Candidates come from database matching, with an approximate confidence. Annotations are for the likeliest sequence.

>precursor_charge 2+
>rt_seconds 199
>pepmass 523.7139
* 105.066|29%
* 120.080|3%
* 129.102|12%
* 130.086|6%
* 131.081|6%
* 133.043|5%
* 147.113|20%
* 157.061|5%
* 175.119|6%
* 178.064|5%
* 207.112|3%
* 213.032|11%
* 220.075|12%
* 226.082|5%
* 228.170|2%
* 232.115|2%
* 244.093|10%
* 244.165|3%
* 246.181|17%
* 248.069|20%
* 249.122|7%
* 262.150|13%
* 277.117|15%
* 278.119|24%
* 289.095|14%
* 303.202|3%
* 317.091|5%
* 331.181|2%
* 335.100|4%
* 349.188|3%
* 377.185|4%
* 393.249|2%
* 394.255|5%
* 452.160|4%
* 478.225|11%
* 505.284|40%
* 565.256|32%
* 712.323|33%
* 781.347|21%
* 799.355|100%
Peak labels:
y1 +R 175.119
y2 +S 262.150
y4 +SE 478.225
y5 +S 565.256
y6 +F 712.323
y7 +S 799.355
b2 +SC[Carbamidomethyl] 248.069
b3 +S 335.100
y7-18 781.347
b3-18 317.091
a2 220.075
imm(F) 120.080
imm(C(cam)) 133.043
Putative peptide: SC[Carbamidomethyl]SFSSESR
Estimated confidence: high
Monoisotopic mass: 1045.4135 Da; Explained intensity: 50%; Backbone bonds with an ion: 6 of 8; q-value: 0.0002; Residues the ladder does not order: S1-C2, S6-E7

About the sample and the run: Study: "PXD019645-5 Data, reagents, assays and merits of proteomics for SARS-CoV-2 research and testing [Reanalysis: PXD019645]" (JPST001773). Proteolysis was carried out with trypsin. The mass spectrometer used for acquisition was Orbitrap Fusion Lumos.